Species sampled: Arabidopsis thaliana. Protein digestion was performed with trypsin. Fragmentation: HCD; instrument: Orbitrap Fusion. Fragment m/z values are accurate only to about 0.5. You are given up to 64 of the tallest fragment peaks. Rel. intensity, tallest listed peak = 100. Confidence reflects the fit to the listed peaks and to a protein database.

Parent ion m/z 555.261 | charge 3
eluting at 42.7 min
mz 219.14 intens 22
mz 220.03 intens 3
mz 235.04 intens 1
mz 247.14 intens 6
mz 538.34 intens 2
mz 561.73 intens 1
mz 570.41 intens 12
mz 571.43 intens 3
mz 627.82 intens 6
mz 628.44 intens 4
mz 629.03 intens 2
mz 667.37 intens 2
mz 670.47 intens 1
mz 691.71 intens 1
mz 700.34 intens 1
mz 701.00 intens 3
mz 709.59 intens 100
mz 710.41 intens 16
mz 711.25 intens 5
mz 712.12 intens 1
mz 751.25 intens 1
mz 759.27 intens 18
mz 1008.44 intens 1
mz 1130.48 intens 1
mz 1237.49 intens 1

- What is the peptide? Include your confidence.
  FVYDNSRDESYLR 99%

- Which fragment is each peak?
  219.14 a2, 247.14 b2, 538.34 y4, 570.41 y9²⁺, 627.82 y10²⁺, 667.37 y5, 709.59 y11²⁺, 759.27 y12²⁺

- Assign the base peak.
  m/z 709.59 is identified as y11²⁺, representing the last 11 residues (YDNSRDESYLR), charge 2+.